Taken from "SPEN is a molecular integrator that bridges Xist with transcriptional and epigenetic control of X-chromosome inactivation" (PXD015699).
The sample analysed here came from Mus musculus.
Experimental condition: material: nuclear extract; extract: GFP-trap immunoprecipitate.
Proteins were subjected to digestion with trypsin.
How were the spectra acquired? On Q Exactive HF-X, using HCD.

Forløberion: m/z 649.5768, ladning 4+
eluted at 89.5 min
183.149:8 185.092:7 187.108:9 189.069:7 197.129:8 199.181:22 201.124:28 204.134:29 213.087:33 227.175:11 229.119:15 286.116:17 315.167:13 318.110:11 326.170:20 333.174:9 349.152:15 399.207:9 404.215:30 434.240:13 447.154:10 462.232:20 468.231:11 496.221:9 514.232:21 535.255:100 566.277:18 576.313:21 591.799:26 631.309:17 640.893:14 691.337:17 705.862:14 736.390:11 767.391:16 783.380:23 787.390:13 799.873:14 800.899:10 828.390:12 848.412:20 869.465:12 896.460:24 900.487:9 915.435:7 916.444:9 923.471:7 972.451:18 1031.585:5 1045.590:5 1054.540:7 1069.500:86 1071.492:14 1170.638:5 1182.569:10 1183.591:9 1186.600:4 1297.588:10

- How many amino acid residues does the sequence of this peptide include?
  It has 24 residues.

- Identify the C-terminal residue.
  It is arginine (R).

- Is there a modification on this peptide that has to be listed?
  No modifications to list.

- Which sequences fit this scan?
  LSNFLPDLPGMIDLPGSHDNSSLR
P(correct): 0.99

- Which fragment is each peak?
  {"185.09": "int PD-CO", "189.07": "int GM", "201.12": "b2", "213.09": "int PD", "229.12": "int DL", "315.17": "b3", "326.17": "int LPD", "349.15": "int SNF", "399.21": "int LPGM", "434.24": "a4", "462.23": "b4", "514.23": "int PGMID", "535.26": "y10 2+", "576.31": "y5", "591.80": "y11 2+", "691.34": "y6", "705.86": "y13 2+", "787.39": "b7", "799.87": "y15 2+", "828.39": "y7", "848.41": "y16 2+", "900.49": "b8", "915.44": "y8", "972.45": "y9", "1054.54": "b10", "1069.50": "y10", "1182.57": "y11", "1297.59": "y12"}

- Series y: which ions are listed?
  y5, y6, y7, y8, y9, y10, y11, y12, y13, y15 and y16.

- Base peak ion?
  The peak at m/z 535.255 is assigned to y10 2+, which represents the last 10 residues (PGSHDNSSLR), charge 2+.